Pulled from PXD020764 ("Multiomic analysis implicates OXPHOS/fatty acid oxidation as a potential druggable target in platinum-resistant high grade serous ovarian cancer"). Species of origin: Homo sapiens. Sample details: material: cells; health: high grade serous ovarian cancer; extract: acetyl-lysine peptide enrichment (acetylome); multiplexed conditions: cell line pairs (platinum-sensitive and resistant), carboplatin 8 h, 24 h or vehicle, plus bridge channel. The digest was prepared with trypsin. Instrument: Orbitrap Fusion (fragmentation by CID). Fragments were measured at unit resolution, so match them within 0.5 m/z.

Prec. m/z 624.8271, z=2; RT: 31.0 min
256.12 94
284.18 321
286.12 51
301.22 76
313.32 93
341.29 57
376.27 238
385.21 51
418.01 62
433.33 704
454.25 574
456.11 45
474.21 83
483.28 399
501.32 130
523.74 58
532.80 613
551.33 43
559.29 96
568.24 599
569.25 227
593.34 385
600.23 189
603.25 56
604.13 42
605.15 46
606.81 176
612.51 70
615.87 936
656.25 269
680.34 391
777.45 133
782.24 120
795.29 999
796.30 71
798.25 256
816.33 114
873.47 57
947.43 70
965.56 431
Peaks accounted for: 376.27 [y1], 433.33 [y2], 593.34 [y3], 680.34 [y4], 795.29 [y5], 965.56 [y6], 483.28 [y6²⁺], 532.80 [y7²⁺], 568.24 [y8²⁺], 284.18 [b3], 454.25 [b4], 656.25 [b6], 816.33 [b7], 873.47 [b8], 777.45 [y5-H2O], 947.43 [y6-H2O], 474.21 [y6-H2O²⁺], 523.74 [y7-H2O²⁺], 559.29 [y8-H2O²⁺], 551.33 [b5-H2O], 798.25 [b7-H2O], 256.12 [a3], 615.87 [prec-H2O²⁺], 796.30 [y5 13C]
Possible peptides: {"(+42.01)-AAVK(+42.01)DSC(+57.02)GK(+229.16)": "99%"}
Elemental formula: C49[13C]4H90N13[15N]O18S; Calculated monoisotopic mass: 1247.6383 Da; Intensity explained: 84%; Backbone bonds with an ion: 8 of 8; Protein match: Prefoldin subunit 3 (VBP1, P61758); Position in protein: 2-10; Species: Homo sapiens; Order not fixed by the main ion series: none